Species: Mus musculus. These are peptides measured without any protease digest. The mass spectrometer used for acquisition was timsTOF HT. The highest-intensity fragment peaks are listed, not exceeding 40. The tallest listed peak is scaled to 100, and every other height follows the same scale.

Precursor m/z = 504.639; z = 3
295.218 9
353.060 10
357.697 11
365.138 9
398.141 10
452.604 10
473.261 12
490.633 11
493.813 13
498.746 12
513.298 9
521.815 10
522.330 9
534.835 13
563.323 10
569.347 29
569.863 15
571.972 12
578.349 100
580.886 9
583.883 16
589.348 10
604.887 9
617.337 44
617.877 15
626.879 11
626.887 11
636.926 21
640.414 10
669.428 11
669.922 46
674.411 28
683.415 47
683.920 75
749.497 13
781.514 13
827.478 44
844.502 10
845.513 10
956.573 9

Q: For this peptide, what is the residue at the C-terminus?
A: Glutamine, symbol Q.

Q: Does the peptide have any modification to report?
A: Yes, the peptide carries oxidation on M4.

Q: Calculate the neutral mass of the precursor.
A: Using (m/z − 1.00728) × 3, the mass is 1510.895 Da.

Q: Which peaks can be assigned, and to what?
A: 617.34 [b5] | 357.70 [b6(2+) +P] | 827.48 [b7 +L] | 534.84 [b9(2+) +KI] | 578.35 [b10(2+) +S] | 626.88 [b11(2+) +P] | 683.42 [b12(2+) +L] | 569.35 [b10-18(2+)] | 617.88 [b11-18(2+)] | 674.41 [b12-18(2+)] | 589.35 [a5] | 683.92 [b12(2+) isotope]

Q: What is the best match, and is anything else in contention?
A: SRIM[Oxidation]IPLKISPLQ
Est. probability: 0.99
Runners-up: n/a

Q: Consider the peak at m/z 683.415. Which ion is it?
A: m/z: 683.415 | Ion: b12(2+) | Description: the first 12 residues (SRIMIPLKISPL), charge 2+